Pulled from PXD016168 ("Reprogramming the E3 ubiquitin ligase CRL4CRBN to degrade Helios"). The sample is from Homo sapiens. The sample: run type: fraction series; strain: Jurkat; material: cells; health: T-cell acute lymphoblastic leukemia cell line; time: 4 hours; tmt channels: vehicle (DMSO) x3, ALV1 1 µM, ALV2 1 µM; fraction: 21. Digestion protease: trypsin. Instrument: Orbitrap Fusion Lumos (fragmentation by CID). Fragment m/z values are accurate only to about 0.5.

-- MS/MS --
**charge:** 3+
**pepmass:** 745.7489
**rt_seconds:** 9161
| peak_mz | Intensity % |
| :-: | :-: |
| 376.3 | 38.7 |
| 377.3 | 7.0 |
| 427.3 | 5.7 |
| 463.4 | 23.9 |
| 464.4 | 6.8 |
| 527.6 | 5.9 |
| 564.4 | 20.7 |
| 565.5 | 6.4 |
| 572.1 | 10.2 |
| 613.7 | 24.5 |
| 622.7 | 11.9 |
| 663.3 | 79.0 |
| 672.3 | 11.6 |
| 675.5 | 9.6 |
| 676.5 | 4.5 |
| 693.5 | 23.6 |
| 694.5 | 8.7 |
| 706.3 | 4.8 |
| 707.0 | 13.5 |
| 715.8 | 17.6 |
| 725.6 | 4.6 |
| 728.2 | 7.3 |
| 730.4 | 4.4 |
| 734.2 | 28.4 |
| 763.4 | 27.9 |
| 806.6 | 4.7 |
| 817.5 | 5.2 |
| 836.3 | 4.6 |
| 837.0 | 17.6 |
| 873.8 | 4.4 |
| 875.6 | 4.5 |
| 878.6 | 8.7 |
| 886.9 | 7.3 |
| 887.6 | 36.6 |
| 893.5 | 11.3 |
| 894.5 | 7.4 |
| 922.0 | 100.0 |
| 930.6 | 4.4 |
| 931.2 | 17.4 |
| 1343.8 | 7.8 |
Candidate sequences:
#1 [+229.1629]-GTSGPPLTMATVSLETSK[+229.1629] (0.90)
Mods: a TMT 6/10/11-plex tag on the N-terminus and a TMT 6/10/11-plex tag on K18 | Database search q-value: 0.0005 | Source protein: Leukosialin (SPN, P16150) | Location: 163-180 | Species: Homo sapiens | Measured neutral mass: 2234.225 Da | Residues whose order the peaks leave open: G1-A10
What each peak is: 376.3 -> y1, 377.3 -> y1 isotope, 463.4 -> y2, 464.4 -> y2 isotope, 527.6 -> b9-H2O++, 564.4 -> y3, 565.5 -> y3 isotope, 572.1 -> b10++, 613.7 -> b11-H2O++, 622.7 -> b11++, 663.3 -> b12-H2O++, 672.3 -> b12++, 675.5 -> y4-H2O, 676.5 -> y4-H2O isotope, 693.5 -> y4, 694.5 -> y4 isotope, 706.3 -> b13-H2O++, 715.8 -> b13++, 806.6 -> y5, 875.6 -> y6-H2O, 886.9 -> b16++, 893.5 -> y6, 894.5 -> y6 isotope, 930.6 -> b17++